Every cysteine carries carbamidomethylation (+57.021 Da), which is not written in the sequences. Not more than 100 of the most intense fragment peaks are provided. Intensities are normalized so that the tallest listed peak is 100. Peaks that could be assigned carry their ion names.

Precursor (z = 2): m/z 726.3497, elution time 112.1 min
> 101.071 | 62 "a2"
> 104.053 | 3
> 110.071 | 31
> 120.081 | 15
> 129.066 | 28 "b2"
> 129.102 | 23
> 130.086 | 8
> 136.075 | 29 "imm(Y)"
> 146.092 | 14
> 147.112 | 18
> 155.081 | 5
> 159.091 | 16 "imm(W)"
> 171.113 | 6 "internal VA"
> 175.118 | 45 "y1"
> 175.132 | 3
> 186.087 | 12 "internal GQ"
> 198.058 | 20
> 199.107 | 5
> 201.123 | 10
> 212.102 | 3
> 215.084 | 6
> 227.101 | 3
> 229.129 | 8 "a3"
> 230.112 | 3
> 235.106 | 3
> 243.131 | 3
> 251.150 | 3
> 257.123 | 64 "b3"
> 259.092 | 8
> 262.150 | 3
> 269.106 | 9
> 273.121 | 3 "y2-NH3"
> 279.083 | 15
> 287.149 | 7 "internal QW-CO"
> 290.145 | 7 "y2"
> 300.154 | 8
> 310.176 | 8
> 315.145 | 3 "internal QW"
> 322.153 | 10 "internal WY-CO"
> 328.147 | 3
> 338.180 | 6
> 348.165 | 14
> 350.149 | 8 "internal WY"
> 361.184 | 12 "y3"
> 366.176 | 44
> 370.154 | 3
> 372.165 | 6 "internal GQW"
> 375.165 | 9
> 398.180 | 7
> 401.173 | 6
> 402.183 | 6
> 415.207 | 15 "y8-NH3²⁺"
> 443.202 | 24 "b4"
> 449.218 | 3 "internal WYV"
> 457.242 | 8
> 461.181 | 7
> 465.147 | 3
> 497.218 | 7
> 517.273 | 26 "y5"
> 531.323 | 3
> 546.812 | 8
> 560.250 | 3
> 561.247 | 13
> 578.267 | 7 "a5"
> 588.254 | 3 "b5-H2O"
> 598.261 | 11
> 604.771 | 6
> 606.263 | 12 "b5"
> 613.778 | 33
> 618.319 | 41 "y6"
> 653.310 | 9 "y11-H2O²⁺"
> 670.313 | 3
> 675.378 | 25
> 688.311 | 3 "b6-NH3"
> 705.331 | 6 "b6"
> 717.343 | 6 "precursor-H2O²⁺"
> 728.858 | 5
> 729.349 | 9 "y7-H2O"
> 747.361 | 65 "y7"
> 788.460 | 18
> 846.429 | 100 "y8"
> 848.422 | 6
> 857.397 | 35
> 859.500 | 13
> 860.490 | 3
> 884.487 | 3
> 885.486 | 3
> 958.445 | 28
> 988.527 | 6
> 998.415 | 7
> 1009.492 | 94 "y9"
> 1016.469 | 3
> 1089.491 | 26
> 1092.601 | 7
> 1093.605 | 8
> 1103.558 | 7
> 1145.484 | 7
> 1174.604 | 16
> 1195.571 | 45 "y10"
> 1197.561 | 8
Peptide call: AGQWYVETGVADR (prob. 99%)
Modified residues: none | Elemental formula: C64H94N18O21 | Precursor mass error: +0.5 ppm | Matched intensity: 54% | Bond coverage: 10 of 12 | Protein: Zinc finger and BTB domain-containing protein 37 (ZBTB37, Q5TC79)

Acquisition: This one is from Homo sapiens. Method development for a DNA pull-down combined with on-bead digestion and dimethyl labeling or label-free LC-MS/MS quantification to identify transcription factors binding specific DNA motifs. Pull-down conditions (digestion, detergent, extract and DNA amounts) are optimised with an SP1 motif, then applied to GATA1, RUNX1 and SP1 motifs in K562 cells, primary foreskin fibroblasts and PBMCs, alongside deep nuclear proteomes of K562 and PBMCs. Sample details: strain: K562; treatment: none (nuclear proteome); extract: nuclear extract, FASP digest; method: label-free, SAX fractionation; fraction: SAX pH 8. Digested with trypsin. Fragmentation technique: HCD.